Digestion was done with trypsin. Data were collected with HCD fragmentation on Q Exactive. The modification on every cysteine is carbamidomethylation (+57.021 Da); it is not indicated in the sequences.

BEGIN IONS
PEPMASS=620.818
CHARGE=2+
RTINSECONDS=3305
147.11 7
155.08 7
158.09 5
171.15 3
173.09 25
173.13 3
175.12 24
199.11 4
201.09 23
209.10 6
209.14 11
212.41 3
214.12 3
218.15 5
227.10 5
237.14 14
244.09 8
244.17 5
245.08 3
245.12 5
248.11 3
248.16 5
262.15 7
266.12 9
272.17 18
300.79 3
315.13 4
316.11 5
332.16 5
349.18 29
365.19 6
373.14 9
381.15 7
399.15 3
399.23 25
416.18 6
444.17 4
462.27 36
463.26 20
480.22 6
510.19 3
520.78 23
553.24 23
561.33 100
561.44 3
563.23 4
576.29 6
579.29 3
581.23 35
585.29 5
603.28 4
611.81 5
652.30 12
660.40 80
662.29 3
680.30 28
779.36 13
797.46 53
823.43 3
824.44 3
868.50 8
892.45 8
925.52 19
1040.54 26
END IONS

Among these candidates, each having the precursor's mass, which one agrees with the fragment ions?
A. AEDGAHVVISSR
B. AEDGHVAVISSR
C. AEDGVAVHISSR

Choose A, AEDGAHVVISSR. Matches among the b and y ions: 22 for A, 18 for B and 15 for C.

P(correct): 99%
Fragment ions: 158.09 y1-NH3 | 173.09 a2 | 175.12 y1 | 201.09 b2 | 209.10 int(AH) | 209.14 int(HV-CO) | 237.14 int(HV) | 244.09 int(DGA) | 245.08 int(ED) | 245.12 y2-NH3 | 262.15 y2 | 266.12 int(GAH) | 316.11 b3 | 332.16 y3-NH3 | 349.18 y3 | 365.19 int(GAHV) | 373.14 b4 | 381.15 int(DGAH) | 399.23 y7^2+ | 416.18 a5 | 444.17 b5 | 462.27 y4 | 463.26 y9^2+ | 520.78 y10^2+ | 553.24 a6 | 561.33 y5 | 563.23 b6-H2O | 576.29 y11-H2O^2+ | 581.23 b6 | 585.29 y11^2+ | 611.81 p-H2O^2+ | 652.30 a7 | 660.40 y6 | 662.29 b7-H2O | 680.30 b7 | 779.36 b8 | 797.46 y7 | 868.50 y8 | 892.45 b9 | 925.52 y9 | 1040.54 y10